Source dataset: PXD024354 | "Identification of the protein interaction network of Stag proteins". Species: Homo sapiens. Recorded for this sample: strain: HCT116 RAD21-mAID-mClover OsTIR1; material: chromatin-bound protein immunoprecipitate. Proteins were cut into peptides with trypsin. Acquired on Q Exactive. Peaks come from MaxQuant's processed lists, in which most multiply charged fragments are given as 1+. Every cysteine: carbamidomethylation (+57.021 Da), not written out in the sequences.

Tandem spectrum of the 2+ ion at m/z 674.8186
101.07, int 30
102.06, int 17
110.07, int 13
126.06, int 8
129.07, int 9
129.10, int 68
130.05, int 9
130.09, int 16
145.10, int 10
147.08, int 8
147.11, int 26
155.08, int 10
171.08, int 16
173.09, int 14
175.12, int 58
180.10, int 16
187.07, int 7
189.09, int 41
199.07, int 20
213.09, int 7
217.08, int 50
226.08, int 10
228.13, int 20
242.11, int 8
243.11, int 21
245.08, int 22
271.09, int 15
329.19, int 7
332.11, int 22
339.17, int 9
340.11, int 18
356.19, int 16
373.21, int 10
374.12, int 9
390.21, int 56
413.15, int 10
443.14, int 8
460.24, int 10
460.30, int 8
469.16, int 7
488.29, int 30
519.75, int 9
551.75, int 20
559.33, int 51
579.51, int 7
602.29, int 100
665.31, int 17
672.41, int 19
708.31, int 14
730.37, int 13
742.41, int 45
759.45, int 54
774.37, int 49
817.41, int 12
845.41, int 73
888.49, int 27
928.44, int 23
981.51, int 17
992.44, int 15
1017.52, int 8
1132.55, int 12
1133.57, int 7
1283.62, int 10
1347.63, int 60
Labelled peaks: 175.12 y1 +R | 488.29 y4 +GQK | 559.33 y5 +A | 672.41 y6 +L | 759.45 y7 +S | 888.49 y8 +E | 1017.52 y9 +E | 1132.55 y10 +D | 217.08 b2 +SE | 332.11 b3 +D | 742.41 y7-NH3 | 199.07 b2-H2O | 443.14 b4-H2O | 189.09 a2 | 374.12 internal-EDE | 101.07 immonium Q | 102.06 immonium E
Shortlist:
  SEDEESLAGQKR | 99%
PTMs: none; Elemental formula: C53H89N17O24; Calculated monoisotopic mass: 1347.6266 Da; Precursor mass error: -3.0 ppm; From protein: Microspherule protein 1 (MCRS1, Q96EZ8); Protein positions: 22-33; Order not shown by the fragments: S1-E2, G9-K11